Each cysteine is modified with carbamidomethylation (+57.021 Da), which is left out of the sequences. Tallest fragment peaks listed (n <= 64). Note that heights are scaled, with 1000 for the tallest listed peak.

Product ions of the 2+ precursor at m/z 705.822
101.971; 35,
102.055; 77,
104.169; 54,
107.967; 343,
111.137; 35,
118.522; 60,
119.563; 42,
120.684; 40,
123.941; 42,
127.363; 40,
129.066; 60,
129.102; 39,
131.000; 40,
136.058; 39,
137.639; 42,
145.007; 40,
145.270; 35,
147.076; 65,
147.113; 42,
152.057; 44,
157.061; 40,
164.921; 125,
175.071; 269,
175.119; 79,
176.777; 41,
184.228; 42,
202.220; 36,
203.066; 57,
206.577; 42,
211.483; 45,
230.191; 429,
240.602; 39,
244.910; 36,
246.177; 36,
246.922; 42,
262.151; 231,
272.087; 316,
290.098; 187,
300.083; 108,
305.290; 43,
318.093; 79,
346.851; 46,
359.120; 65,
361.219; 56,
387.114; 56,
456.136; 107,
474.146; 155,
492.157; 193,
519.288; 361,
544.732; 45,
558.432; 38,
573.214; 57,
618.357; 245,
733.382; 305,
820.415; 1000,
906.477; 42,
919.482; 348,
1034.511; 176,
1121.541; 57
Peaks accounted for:
m/z 147.076: a2
m/z 157.061: b2-H2O
m/z 175.071: b2
m/z 175.119: y1
m/z 203.066: int. SD
m/z 262.151: y2
m/z 272.087: b3-H2O
m/z 290.098: b3
m/z 300.083: int. DSD-H2O
m/z 318.093: int. DSD
m/z 359.120: b4-H2O
m/z 361.219: y3
m/z 474.146: b5-H2O
m/z 492.157: b5
m/z 519.288: y5
m/z 573.214: b6-H2O
m/z 618.357: y6
m/z 733.382: y7
m/z 820.415: y8
m/z 919.482: y9
m/z 1034.511: y10
m/z 1121.541: y11
Best candidate: SSDSDVSDVSAVSR (0.99)
Modified residues: none; Calculated mass: 1409.6270 Da; Explained intensity: 65%; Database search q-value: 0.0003; Protein: Regulating synaptic membrane exocytosis protein 2 (Rims2, Q9EQZ7); Position in protein: 1172-1185; Stretches of unproven order: S10-A11

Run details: The sample material stems from Mus musculus. Digested with trypsin. Tandem mass spectra were obtained on Q Exactive HF. The software merged each recognised isotope cluster into one peak at charge 1.